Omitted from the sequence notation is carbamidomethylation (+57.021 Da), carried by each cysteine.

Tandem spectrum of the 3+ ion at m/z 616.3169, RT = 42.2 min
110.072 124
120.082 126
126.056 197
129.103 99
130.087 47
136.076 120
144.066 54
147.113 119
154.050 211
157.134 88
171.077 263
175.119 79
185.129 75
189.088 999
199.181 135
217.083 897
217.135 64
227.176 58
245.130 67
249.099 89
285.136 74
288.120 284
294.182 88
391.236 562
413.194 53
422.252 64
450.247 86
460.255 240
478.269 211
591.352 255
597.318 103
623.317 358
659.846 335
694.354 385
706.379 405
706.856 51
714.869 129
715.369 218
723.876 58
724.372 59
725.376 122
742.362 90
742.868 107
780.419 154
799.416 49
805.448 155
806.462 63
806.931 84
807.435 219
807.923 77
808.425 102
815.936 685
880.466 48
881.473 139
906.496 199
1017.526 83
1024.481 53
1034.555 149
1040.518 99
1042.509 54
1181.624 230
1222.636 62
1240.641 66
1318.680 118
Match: SEALQHFQTVDLSPFK
Assignment confidence: 99%
Other candidates: none
Mods: none
Chemical formula: C84H127N21O26
Precursor error: +1.5 ppm
Explained intensity: 69%
Protein: ELMO domain-containing protein 3 (ELMOD3, Q96FG2)
Observed mass: 1845.929 Da
Residues the ladder does not order: S1-E2
Ions assigned: imm. H (110.07) | imm. F (120.08) | y1-H2O (129.10) | y1-NH3 (130.09) | y1 (147.11) | int(AL-CO) (157.13) | int(AL) (185.13) | a2 (189.09) | b2 (217.08) | int(PF-CO) (217.14) | int(PF) (245.13) | int(HF) (285.14) | b3 (288.12) | y2 (294.18) | y3 (391.24) | int(QHF) (413.19) | int(ALQH) (450.25) | y4-H2O (460.26) | y4 (478.27) | y5 (591.35) | y11(2+) (659.85) | y6 (706.38) | y12-H2O(2+) (714.87) | y12-NH3(2+) (715.37) | y12(2+) (723.88) | y12(2+)+i (724.37) | y13(2+) (780.42) | y7 (805.45) | y14-H2O(2+) (806.93) | y14(2+) (815.94) | y8 (906.50) | y9-NH3 (1017.53) | b9-H2O (1024.48) | y9 (1034.56) | y10 (1181.62) | y11 (1318.68)

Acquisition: The sample material stems from Homo sapiens. Fragmentation used: HCD.